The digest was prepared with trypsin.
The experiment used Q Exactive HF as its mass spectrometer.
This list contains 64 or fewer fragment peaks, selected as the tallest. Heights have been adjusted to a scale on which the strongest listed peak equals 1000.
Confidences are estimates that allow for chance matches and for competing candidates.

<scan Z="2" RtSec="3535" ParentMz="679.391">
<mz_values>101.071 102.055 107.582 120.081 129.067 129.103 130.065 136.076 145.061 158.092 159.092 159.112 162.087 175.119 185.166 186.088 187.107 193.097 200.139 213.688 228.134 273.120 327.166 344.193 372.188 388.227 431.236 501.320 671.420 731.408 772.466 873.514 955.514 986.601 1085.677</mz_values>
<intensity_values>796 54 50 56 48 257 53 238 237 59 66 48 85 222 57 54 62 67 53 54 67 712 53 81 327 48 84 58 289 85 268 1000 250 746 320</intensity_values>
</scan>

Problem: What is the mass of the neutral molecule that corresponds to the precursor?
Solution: 1356.767 Da, the result of (m/z minus 1.00728) times 2.

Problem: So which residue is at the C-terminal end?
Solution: R, that is, arginine.

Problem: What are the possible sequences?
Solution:
* SGQVITTGLINVR (99%)

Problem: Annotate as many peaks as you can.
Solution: 101.071 immonium Q | 145.061 b(2) | 158.092 y(1)-NH3 | 175.119 y(1) | 186.088 int(GQ) | 200.139 int(QV-CO) | 228.134 int(QV) | 273.120 b(3) | 344.193 a(4) | 372.188 b(4) | 388.227 y(3) | 501.320 y(4) | 671.420 y(6) | 772.466 y(7) | 873.514 y(8) | 986.601 y(9) | 1085.677 y(10)